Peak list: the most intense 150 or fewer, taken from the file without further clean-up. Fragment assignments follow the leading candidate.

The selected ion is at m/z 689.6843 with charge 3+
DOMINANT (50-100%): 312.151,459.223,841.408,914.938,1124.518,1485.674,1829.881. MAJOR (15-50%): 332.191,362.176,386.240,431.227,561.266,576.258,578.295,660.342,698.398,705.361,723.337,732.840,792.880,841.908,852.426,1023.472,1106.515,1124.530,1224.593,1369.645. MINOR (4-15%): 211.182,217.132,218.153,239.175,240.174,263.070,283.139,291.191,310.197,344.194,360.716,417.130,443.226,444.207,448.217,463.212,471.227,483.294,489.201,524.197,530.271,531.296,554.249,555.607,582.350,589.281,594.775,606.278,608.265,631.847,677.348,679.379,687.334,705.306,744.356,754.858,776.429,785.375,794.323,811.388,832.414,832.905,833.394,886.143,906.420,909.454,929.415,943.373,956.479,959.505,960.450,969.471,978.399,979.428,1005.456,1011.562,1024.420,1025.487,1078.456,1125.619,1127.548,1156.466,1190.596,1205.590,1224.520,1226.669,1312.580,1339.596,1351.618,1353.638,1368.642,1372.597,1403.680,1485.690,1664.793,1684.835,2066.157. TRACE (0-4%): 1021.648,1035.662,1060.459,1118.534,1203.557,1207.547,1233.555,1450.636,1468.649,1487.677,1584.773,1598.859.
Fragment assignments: 218.153 -> y2 | 332.191 -> y3 | 576.258 -> y5 | 723.337 -> y6 | 362.176 -> y6 2+ | 1023.472 -> y9 | 1124.518 -> y10 | 1485.690 -> y13 | 1584.773 -> y14 | 792.880 -> y14 2+ | 841.408 -> y15 2+ | 914.938 -> y16 2+ | 239.175 -> b2 | 386.240 -> b3 | 483.294 -> b4 | 443.226 -> y4-H2O | 444.207 -> y4-NH3 | 705.306 -> y6-H2O | 1005.456 -> y9-H2O | 1106.515 -> y10-H2O | 554.249 -> y10-NH3 2+ | 1205.590 -> y11-H2O | 1353.638 -> y12-NH3 | 1468.649 -> y13-NH3 | 1664.793 -> y15-NH3 | 832.414 -> y15-H2O 2+ | 832.905 -> y15-NH3 2+ | 906.420 -> y16-NH3 2+ | 679.379 -> b6-H2O | 211.182 -> a2 | 344.194 -> internal VFP | 448.217 -> internal GDKF | 459.223 -> internal FPVD | 841.908 -> y15 2+ iso1
Hits:
#1 (+26.02)-IVFPVDFVTGDKFDENAK [good]
PTMs: an acetaldehyde adduct on the N-terminus | Mass error: -2.4 ppm | Bonds covered: 10 of 17 | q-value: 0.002 | Neutral mass: 2066.031 Da

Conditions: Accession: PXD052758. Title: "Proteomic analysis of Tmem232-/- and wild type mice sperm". Sample origin: Mus musculus. Sample details: material: sperm from caudal epididymis; time: 8 weeks old; multiplexed genotypes: Tmem232 knockout and wild type. Proteins were proteolysed with trypsin. Data acquired on timsTOF Pro. Fragment m/z values are singly charged equivalents where a charge could be assigned, and as recorded otherwise.